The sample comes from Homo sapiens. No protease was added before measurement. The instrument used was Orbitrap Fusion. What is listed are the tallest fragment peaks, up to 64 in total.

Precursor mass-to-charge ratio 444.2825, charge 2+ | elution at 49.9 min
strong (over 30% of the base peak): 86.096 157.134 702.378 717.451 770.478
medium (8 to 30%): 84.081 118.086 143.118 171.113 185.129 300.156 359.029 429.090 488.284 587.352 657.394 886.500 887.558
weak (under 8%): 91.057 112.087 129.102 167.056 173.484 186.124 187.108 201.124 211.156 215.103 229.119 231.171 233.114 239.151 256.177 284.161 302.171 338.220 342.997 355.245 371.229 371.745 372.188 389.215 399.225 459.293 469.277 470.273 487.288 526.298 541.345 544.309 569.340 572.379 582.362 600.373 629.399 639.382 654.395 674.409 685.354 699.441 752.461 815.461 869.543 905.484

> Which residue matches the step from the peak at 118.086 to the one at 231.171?
Taking the difference yields 113.085, in agreement with leucine or isoleucine (L/I), residue mass 113.084.

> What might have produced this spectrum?
AVGKTSLLV [98%]

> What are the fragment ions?
84.081 imm(K-NH3) | 86.096 imm(L/I) | 118.086 y1 | 143.118 a2 | 171.113 b2 | 231.171 y2 | 284.161 int TSL-H2O | 302.171 int TSL | 338.220 b4-H2O | 526.298 b6-H2O | 544.309 b6 | 629.399 a7 | 639.382 b7-H2O | 657.394 b7 | 699.441 y7-H2O | 717.451 y7 | 752.461 b8-H2O | 770.478 b8 | 887.558 p

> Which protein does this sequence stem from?
Rho-related GTP-binding protein RhoH (RHOH, Q15669), residues 14 to 22.

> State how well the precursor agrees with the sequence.
Using the theoretical m/z of 444.2817, one obtains an error of +1.9 ppm.

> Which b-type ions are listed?
b2, b6, b7 and b8.